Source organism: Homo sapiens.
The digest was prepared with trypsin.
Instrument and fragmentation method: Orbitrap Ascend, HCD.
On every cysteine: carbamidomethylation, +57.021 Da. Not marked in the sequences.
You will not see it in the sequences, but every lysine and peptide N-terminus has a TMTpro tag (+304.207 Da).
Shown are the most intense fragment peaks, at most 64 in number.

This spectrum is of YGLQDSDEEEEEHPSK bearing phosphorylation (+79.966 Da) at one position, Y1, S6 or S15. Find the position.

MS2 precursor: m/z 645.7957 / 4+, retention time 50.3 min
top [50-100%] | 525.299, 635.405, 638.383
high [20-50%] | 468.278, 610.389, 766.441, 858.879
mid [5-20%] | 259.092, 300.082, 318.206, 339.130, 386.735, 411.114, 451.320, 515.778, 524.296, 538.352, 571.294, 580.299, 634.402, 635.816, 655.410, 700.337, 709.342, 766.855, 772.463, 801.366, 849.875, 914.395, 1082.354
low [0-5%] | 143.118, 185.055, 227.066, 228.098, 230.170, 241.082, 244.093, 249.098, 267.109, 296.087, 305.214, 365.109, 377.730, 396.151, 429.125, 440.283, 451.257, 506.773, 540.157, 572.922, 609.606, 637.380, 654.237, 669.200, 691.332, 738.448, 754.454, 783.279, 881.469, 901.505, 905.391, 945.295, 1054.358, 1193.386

b2 at 525.299, b3 at 638.383 and b4 at 766.441 can be explained by S6 but not by Y1. y7^2+ at 580.299, y3 at 635.405 and y9^2+ at 709.342 can be explained by S6 but not by S15. Assigned site S6: YGLQDS[Phospho]DEEEEEHPSK.

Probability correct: 99%
Peak assignments:
y1	451.320
y2	538.352
y3	635.405
y3^2+	318.206
y4	772.463
y4^2+	386.735
y5	901.505
y5^2+	451.257
y6^2+	515.778
y7^2+	580.299
y9^2+	709.342
y10^2+	766.855
b1	468.278
b2	525.299
b3	638.383
b4	766.441
b5	881.469
y4-H2O	754.454
y4-H2O^2+	377.730
y6-H2O^2+	506.773
y7-H2O^2+	571.294
y8-H2O^2+	635.816
y9-H2O^2+	700.337
y11-H3PO4^2+	801.366
y12-H3PO4^2+	858.879
a1	440.283
a3	610.389
a4	738.448
int(EE-H2O)	241.082
int(QD)	244.093
int(EH-H2O)	249.098
int(EE)	259.092
int(EH)	267.109
int(EEH)	396.151
tag ion	305.214